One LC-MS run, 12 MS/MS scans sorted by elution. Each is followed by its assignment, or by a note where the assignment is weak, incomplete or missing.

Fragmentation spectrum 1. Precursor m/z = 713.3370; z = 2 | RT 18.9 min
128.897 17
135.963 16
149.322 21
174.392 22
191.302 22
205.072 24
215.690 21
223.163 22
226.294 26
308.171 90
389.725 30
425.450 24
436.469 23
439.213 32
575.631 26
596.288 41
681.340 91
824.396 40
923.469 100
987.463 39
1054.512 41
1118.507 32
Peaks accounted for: 987.463 y8, 1118.507 y9, 308.171 b3, 439.213 b4, 824.396 y7-CH4SO, 923.469 y8-CH4SO, 1054.512 y9-CH4SO, 681.340 prec-CH4SO^2+
Peptide call: LGHMVDDKM[Oxidation]HAR (60%) / another sequence or form (40%)

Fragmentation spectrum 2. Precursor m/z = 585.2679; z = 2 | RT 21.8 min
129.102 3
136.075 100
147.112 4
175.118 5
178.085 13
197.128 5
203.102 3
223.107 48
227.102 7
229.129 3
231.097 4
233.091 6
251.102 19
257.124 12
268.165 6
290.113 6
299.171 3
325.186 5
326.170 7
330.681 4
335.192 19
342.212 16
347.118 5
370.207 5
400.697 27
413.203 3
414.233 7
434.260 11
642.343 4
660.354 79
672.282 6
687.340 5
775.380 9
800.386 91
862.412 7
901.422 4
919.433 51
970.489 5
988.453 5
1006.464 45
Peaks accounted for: 147.112 y1, 335.192 y3, 434.260 y4, 660.354 y6, 330.681 y6^2+, 775.380 y7, 862.412 y8, 919.433 y9, 1006.464 y10, 251.102 b2, 129.102 y1-H2O, 642.343 y6-H2O, 901.422 y9-H2O, 988.453 y10-H2O, 233.091 b2-H2O, 290.113 b3-H2O, 223.107 a2, 227.102 PE internal, 326.170 PEV internal, 347.118 SGSD internal, 413.203 PEVS internal, 136.075 immonium Y
Peptide call: YSGSDPEVSTK (99%)

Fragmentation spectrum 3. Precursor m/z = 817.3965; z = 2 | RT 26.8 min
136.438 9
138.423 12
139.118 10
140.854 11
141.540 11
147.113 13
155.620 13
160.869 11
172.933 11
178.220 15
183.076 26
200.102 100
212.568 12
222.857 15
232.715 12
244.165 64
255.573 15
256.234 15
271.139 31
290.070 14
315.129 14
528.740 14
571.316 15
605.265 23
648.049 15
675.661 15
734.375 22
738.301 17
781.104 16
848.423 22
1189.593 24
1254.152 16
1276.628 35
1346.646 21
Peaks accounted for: 147.113 y1, 244.165 y2, 571.316 y5, 734.375 y6, 848.423 y7, 1189.593 y11, 1276.628 y12, 200.102 b2, 271.139 b3, 183.076 b2-NH3
Peptide call: AQASSGGNINYNNVPK (99%)

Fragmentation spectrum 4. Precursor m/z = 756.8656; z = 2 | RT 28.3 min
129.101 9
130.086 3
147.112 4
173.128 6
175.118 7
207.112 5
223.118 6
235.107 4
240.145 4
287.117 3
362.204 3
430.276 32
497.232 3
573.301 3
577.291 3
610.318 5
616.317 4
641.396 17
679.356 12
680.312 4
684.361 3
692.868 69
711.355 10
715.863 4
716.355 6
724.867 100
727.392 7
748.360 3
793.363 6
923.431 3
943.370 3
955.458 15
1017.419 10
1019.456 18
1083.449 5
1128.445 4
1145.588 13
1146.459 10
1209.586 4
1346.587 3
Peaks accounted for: 175.118 y1, 430.276 y4, 1209.586 y11, 1083.449 b9, 1145.588 y11-CH4SO, 240.145 b2-CH4SO, 287.117 b2-NH3, 1019.456 b9-CH4SO, 724.867 prec-CH4SO^2+, 748.360 prec-NH3^2+
Peptide call: M[Oxidation]RPSM[Oxidation]YIGDVGVR (90%)

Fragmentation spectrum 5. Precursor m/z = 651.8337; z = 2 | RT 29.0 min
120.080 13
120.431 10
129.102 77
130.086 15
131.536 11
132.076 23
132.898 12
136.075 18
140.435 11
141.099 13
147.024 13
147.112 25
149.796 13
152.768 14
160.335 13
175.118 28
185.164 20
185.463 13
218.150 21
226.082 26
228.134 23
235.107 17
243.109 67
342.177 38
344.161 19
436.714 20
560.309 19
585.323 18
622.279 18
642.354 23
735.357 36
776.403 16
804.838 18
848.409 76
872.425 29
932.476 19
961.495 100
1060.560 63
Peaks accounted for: 175.118 y1, 848.409 y7, 961.495 y8, 1060.560 y9, 243.109 b2, 342.177 b3, 226.082 b2-NH3
Peptide call: NQVITETDLNR (90%)

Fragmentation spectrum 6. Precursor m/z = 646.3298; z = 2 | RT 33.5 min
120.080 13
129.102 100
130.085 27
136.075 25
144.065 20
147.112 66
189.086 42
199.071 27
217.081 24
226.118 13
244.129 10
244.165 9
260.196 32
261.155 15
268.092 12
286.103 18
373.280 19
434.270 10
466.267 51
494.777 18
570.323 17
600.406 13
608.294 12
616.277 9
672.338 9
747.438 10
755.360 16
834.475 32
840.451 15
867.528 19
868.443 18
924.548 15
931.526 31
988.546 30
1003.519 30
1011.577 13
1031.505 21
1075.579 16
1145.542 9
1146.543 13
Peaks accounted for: 147.112 y1, 260.196 y2, 373.280 y3, 600.406 y5, 747.438 y6, 834.475 y7, 931.526 y8, 466.267 y8^2+, 988.546 y9, 494.777 y9^2+, 1075.579 y10, 217.081 b2, 1145.542 b11, 129.102 y1-H2O, 130.085 y1-NH3, 867.528 y8-CH4SO, 434.270 y8-CH4SO^2+, 924.548 y9-CH4SO, 1011.577 y10-CH4SO, 199.071 b2-H2O, 286.103 b3-H2O, 189.086 a2, 672.338 PSM[Oxidation]NIL internal, 1146.543 b11 13C
Peptide call: DTSGPSM[Oxidation]NILIK (99%)

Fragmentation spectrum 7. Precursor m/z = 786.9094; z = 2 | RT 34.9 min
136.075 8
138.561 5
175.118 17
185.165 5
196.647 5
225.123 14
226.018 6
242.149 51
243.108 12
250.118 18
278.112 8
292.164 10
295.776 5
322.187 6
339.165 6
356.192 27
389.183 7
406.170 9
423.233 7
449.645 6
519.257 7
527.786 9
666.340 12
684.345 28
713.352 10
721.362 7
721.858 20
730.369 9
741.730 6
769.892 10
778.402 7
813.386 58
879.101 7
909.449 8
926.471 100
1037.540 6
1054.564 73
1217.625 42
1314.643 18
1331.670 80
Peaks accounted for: 175.118 y1, 322.187 y2, 423.233 y3, 684.345 y5, 813.386 y6, 926.471 y7, 1054.564 y8, 527.786 y8^2+, 1217.625 y9, 1331.670 y10, 666.340 y10^2+, 730.369 y11^2+, 242.149 b2, 356.192 b3, 519.257 b4, 909.449 y7-NH3, 1037.540 y8-NH3, 1314.643 y10-NH3, 721.362 y11-H2O^2+, 721.858 y11-NH3^2+, 225.123 b2-NH3, 339.165 b3-NH3, 778.402 prec-NH3^2+, 243.108 QN internal, 250.118 NY-CO internal, 278.112 NY internal, 292.164 YK internal, 406.170 QNY internal, 136.075 immonium Y
Peptide call: IQNYKIENFTFR (99%)

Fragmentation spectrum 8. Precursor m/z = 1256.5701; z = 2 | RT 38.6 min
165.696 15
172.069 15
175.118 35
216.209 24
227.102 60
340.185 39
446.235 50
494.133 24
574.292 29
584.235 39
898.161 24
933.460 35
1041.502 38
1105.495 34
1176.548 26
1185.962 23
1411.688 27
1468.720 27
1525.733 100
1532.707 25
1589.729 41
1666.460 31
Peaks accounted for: 175.118 y1, 446.235 y4, 574.292 y5, 1105.495 y10, 1176.548 y11, 1532.707 y15, 1589.729 y16, 584.235 b5, 1041.502 y10-CH4SO, 1411.688 y14-CH4SO, 1525.733 y16-CH4SO, 340.185 PEI internal
Peptide call: YTGFDPEIGGPTTAGM[Oxidation]NNVQGVDR (90%)

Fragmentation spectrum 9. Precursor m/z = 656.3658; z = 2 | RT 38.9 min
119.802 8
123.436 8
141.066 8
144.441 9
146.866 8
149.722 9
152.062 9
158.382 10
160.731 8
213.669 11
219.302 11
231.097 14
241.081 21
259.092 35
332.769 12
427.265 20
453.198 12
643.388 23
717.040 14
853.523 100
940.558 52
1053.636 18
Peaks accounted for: 643.388 y5, 853.523 y7, 427.265 y7^2+, 940.558 y8, 1053.636 y9, 259.092 b2, 241.081 b2-H2O, 231.097 a2
Peptide call: EEISPLQVQIR (90%)

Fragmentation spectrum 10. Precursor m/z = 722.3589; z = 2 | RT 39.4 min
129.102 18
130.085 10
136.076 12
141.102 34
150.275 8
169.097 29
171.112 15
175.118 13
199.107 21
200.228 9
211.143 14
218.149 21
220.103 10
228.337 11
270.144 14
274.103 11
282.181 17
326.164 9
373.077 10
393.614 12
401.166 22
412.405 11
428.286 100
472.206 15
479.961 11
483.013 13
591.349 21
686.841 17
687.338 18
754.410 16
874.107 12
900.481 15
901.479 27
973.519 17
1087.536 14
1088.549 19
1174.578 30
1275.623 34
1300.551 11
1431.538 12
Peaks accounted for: 218.149 y2, 428.286 y4, 591.349 y5, 754.410 y6, 901.479 y7, 1087.536 y9, 1174.578 y10, 1275.623 y11, 686.841 y12^2+, 169.097 b2, 270.144 b3, 472.206 b5, 129.102 y1-H2O, 130.085 y1-NH3, 141.102 a2, 171.112 PT-CO internal, 199.107 PT internal, 211.143 PL internal, 274.103 SDA internal, 282.181 PLA internal, 401.166 PTSD internal, 136.076 immonium Y, 687.338 y12^2+ 13C
Peptide call: APTSDAFYYPLAK (99%)

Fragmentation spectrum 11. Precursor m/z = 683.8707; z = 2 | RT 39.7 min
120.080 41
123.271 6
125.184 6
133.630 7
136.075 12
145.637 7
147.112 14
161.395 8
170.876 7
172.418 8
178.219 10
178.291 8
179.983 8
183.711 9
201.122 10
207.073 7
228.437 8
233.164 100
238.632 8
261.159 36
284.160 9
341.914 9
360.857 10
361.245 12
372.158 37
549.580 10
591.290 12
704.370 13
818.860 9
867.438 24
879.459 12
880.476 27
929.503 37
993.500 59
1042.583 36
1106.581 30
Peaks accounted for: 147.112 y1, 361.245 y3, 879.459 y8, 993.500 y10, 1106.581 y11, 261.159 b2, 929.503 y10-CH4SO, 1042.583 y11-CH4SO, 233.164 a2, 120.080 immonium F
Peptide call: FILGGGSNM[Oxidation]LLTK (90%)

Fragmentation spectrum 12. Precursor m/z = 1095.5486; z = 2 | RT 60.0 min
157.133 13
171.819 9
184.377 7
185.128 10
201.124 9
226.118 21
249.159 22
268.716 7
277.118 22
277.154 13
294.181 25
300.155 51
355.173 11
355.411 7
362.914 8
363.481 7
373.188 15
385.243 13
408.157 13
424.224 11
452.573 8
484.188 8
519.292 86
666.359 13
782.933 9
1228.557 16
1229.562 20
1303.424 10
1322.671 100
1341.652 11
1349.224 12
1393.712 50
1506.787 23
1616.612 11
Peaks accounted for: 1322.671 y10, 1393.712 y11, 1506.787 y12, 277.154 b2, 424.224 b3, 249.159 a2, 408.157 FEM internal
Peptide call: YLFEMIAPEIQQYFIER (90%)

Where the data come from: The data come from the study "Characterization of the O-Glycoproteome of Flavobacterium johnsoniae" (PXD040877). Sample source (organism): Flavobacterium johnsoniae UW101. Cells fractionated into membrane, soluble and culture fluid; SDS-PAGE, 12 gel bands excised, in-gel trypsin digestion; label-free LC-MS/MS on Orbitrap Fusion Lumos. Conditions of this sample: strain: UW101; extract: SDS-PAGE gel bands, trypsin digest. Digestion: trypsin. Mass spectrometer: Orbitrap Fusion Lumos.